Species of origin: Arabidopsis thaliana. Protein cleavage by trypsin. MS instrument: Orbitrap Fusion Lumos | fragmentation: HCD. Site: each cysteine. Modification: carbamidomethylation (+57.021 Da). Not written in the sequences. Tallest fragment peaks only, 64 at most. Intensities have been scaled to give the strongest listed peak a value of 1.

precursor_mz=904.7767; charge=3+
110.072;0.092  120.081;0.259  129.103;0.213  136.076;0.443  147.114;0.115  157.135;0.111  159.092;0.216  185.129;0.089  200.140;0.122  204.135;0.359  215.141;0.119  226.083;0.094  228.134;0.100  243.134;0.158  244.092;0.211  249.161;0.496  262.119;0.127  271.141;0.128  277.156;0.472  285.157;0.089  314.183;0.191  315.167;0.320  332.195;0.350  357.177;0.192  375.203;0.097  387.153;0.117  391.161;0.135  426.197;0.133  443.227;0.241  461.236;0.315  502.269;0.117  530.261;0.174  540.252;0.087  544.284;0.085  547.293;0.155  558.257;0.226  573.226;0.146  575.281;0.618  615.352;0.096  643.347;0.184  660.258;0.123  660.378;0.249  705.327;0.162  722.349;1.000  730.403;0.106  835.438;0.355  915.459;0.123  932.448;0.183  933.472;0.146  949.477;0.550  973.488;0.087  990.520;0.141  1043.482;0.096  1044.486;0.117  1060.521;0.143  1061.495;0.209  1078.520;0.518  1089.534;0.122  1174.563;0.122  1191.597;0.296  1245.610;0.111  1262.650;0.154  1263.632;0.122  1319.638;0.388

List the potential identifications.
LYVGNLSWGVDDMALENLFNEQGK (99%)

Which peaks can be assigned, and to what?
{"y_1": 147.114, "y_2": 204.135, "y_3": 332.195, "y_4": 461.236, "y_5": 575.281, "y_6": 722.349, "y_7": 835.438, "y_8": 949.477, "y_9": 1078.520, "y_10": 1191.597, "y_11": 1262.650, "b_2": 277.156, "b_5": 547.293, "b_6": 660.378, "b_8": 933.472, "b_9": 990.520, "b_12": 1319.638, "y_1-H2O": 129.103, "y_3-H2O": 314.183, "y_3-NH3": 315.167, "y_4-H2O": 443.227, "y_5-NH3": 558.257, "y_6-NH3": 705.327, "y_8-NH3": 932.448, "y_9-H2O": 1060.521, "y_9-NH3": 1061.495, "y_10-NH3": 1174.563, "y_11-NH3": 1245.610, "b_5-NH3": 530.261, "b_6-NH3": 643.347, "b_9-NH3": 973.488, "a_2": 249.161, "internal AL-CO": 157.135, "internal AL": 185.129, "internal NL-CO": 200.140, "internal LE-CO": 215.141, "internal EN-H2O": 226.083, "internal NL": 228.134, "internal LE": 243.134, "internal EN": 244.092, "internal FN": 262.119, "internal VGN": 271.141, "internal GNL": 285.157, "internal LEN": 357.177, "internal NLF": 375.203, "internal GVDD": 387.153, "internal FNE": 391.161, "imm F": 120.081, "imm Y": 136.076, "imm W": 159.092}

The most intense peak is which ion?
The signal at m/z 722.349 is annotated y_6: the last 6 residues (FNEQGK), charge 1+.

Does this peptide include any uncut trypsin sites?
No site was missed.

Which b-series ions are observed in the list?
b2, b5, b6, b8, b9 and b12.

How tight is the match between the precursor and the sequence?
The computed m/z is 904.7706; the error is therefore +6.7 ppm.